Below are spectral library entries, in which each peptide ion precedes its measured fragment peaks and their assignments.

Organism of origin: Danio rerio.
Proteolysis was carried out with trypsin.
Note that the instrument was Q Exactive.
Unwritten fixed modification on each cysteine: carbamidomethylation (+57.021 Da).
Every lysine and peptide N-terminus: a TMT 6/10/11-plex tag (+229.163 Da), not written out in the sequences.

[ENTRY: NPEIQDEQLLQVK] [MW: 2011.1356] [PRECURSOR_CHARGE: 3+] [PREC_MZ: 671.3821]
(376.277; 100) y1
(475.345; 88) y2
(230.171; 83) cleaved tag
(570.309; 78) b3
(344.213; 55) b1
(683.391; 52) b4
(136.076; 52)
(716.490; 28) y4
(811.452; 26) b5
(603.404; 22) y3
(636.397; 22)
(101.072; 19) immonium Q
(102.055; 19) immonium E
(980.633; 18)
(175.119; 17)
Posterior probability: 99%

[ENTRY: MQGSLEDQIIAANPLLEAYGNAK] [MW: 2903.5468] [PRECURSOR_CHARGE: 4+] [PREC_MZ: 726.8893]
(633.323; 100) b4
(230.171; 83) cleaved tag
(376.277; 72) y1
(618.374; 70) y4
(746.406; 66) b5
(447.314; 51) y2
(990.474; 50) b7
(781.441; 48) y5
(981.521; 23) y7
(211.144; 23) int. PL
(876.450; 20)
(1118.530; 19) b8
(183.149; 18) int. PL-28
(1095.597; 17)
(1119.550; 16)
(136.076; 15) immonium Y
(853.483; 15)
(102.056; 15) immonium E
(605.327; 15) a4
(243.135; 14) int. LE
(875.447; 14) b6
(561.357; 13) y3
(852.486; 13) y6
(644.512; 13)
(325.187; 12) int. NPL
(244.093; 12) int. DQ
(199.181; 11)
Posterior probability: 99%

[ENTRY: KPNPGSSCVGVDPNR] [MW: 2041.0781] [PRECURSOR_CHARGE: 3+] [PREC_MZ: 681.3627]
(386.215; 100) y3
(230.170; 26) cleaved tag
(175.119; 22) y1
(587.428; 18) b1
(399.766; 15) b3(2+)
(629.852; 15)
(369.188; 14) y3-17
(280.220; 11)
(225.043; 10)
(643.852; 9) b8(2+)
(617.384; 8)
(657.333; 8) y6
(1455.667; 8) y14
(239.096; 8)
(721.897; 7) b10(2+)
(798.525; 7) b3
(299.062; 6)
(559.435; 6) a1
(212.104; 5) int. PN
(828.946; 5) b12(2+)
(563.836; 5) b7(2+)
(476.805; 5) b5(2+)
(247.198; 5)
(693.387; 4) b9(2+)
(294.219; 4) b1(2+)
(385.769; 4)
(572.350; 4)
(221.085; 4)
(167.056; 4)
(158.093; 4) y1-17
(229.130; 4)
(859.364; 4)
(1244.568; 4) y12
(430.307; 3)
(272.136; 2) y2-17
(368.205; 2) y3-18
(756.403; 2) y7
(549.839; 2)
(352.162; 2)
(433.311; 2)
(173.150; 2)
(1090.495; 2) y10
(133.043; 2) immonium C(cam)
(916.438; 2) y8
(242.114; 2) int. PGS
(520.320; 2) b6(2+)
(554.830; 2) b7-18(2+)
(149.045; 2)
(248.070; 2) int. SC
(484.215; 2) y4-17
(461.184; 2)
(1147.515; 2) y11
(504.334; 2)
(155.082; 2) int. PG
(299.147; 2)
(171.077; 2)
(376.276; 2)
(560.317; 2)
(952.595; 2) b5
(1070.462; 2)
(506.324; 1)
(598.848; 1)
(112.088; 1) immonium R-17
(448.295; 1) b4(2+)
Posterior probability: 99%

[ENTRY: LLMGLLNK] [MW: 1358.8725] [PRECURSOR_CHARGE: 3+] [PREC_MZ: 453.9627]
(644.399; 100) b4
(417.859; 69)
(456.340; 66) b2
(490.320; 63) y2
(587.378; 53) b3
(230.171; 46) cleaved tag
(343.254; 41) b1
(315.260; 13) a1
(435.873; 13)
(278.071; 10)
Posterior probability: 99%

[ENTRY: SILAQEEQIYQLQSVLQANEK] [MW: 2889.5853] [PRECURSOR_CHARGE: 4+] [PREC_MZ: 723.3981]
(543.371; 100) b3
(614.408; 80) b4
(742.466; 71) b5
(430.287; 56) b2
(376.276; 54) y1
(230.170; 47) cleaved tag
(619.362; 45) y3
(1128.604; 40) b8
(136.076; 40) immonium Y
(690.394; 39) y4
(101.072; 39) immonium Q
(292.129; 35) int. YQ
(871.511; 32) b6
(505.319; 30) y2
(931.541; 28) y6
(1001.559; 25)
(102.055; 21) immonium E
(241.082; 20)
(307.708; 12)
(258.109; 12) int. QE
(1000.549; 12) b7
(818.459; 11) y5
(242.150; 11) int. QI
(317.203; 8) b1
(240.098; 8) int. QE-18
(181.097; 7)
(393.388; 7)
(436.762; 7)
Posterior probability: 99%